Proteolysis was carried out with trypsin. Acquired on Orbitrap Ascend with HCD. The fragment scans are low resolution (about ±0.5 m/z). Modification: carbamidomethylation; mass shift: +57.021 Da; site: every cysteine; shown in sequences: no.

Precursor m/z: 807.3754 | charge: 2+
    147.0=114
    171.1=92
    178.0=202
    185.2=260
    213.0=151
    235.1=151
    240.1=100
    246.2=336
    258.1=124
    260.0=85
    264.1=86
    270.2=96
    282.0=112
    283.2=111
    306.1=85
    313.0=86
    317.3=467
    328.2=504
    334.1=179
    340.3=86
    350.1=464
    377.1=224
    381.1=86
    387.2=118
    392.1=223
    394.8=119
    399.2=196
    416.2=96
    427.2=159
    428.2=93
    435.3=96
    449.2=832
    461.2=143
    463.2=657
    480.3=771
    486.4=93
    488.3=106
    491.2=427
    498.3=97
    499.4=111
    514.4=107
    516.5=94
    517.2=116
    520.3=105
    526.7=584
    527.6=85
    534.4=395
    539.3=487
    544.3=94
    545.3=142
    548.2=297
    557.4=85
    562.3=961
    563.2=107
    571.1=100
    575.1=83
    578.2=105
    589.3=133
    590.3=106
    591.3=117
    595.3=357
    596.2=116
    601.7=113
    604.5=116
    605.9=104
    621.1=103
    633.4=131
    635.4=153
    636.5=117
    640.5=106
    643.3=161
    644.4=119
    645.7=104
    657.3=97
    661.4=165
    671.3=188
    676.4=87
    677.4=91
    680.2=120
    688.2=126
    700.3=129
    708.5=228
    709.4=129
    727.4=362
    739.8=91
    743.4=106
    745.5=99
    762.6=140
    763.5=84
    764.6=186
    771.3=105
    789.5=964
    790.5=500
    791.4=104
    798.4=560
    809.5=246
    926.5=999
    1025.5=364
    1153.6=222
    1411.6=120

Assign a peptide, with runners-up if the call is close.
TTEEQVQASTPCPR(+10.01) - very strong

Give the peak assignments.
539.3 -> y4 | 640.5 -> y5 | 727.4 -> y6 | 926.5 -> y8 | 1025.5 -> y9 | 1153.6 -> y10 | 461.2 -> b4 | 589.3 -> b5 | 671.3 -> b6-NH3 | 185.2 -> y1 or b2-H2O | 1411.6 -> y12 or b13-H2O

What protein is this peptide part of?
Ribosome biogenesis protein BOP1 (BOP1, Q14137), residues 97 to 110.

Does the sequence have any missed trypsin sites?
Missed sites: 0.